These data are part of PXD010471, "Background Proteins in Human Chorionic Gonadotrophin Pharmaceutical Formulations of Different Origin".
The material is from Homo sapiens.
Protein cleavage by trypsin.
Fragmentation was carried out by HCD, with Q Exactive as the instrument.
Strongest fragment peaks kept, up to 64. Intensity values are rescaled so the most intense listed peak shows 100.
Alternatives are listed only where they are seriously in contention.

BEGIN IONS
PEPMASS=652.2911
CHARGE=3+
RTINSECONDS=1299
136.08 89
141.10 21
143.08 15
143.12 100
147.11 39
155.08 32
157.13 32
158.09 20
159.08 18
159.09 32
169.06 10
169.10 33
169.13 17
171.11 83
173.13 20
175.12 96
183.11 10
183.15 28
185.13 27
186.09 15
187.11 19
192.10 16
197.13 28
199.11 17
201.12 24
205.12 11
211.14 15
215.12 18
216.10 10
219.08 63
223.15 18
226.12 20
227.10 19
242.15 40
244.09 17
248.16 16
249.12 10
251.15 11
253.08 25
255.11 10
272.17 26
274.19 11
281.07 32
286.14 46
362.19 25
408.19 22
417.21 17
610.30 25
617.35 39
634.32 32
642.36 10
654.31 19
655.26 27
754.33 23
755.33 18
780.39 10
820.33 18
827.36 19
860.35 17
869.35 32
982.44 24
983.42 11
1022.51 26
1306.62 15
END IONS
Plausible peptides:
#1 LGDAFSMNHIDVSC(+57.02)C(+57.02)TK (99%)
Mass error: +6.7 ppm
Explained intensity: 25%
Specificity: one end was not made by the enzyme
Ion assignments: [(143.12, "a2"), (147.11, "y1"), (171.11, "b2"), (244.09, "internal-GDA"), (248.16, "y2"), (286.14, "b3"), (408.19, "y3"), (655.26, "y5"), (754.33, "y6"), (869.35, "y7"), (982.44, "y8")]